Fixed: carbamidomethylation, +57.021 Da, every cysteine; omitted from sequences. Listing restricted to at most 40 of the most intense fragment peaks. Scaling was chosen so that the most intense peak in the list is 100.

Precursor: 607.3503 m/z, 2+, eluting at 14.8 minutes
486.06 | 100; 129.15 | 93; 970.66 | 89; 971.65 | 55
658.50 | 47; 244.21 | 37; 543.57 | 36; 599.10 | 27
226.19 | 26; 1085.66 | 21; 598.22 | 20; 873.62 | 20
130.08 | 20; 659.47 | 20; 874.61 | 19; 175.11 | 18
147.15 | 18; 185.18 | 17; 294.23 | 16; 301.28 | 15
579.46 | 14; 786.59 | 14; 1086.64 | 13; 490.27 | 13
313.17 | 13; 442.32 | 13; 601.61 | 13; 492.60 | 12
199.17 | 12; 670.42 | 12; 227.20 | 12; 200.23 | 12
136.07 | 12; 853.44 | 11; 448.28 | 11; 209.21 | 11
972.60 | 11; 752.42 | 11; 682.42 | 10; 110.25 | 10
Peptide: KDPSKPLFGPK (high, 99%)
Modifications: none; Molecular formula: C57H92N14O15; Calculated monoisotopic mass: 1212.6867 Da; Precursor error: -0.5 ppm; Explained intensity: 66%; Bond coverage: 8 of 10; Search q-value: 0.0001
Peak annotations:
  147.15 y1
  301.28 y3
  448.28 y4
  658.50 y6
  786.59 y7
  873.62 y8
  970.66 y9
  1085.66 y10
  543.57 y10^2
  129.15 y1-H2O
  313.17 a3
  226.19 b2-H2O or y2-H2O
  244.21 y2 or b2
  486.06 y9^2 or b9^2
  659.47 y6 M+1
  971.65 y9 M+1
  1086.64 y10 M+1

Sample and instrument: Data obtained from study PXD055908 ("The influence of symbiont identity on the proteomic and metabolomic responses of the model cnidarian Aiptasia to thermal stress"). Taxonomy: Exaiptasia diaphana. Sample conditions: material: host tissue fraction (symbionts removed). Proteins were cut into peptides with trypsin. Mass spectrometer Orbitrap Fusion Lumos, fragmentation HCD. MS2 resolution: low (0.5 m/z tolerance).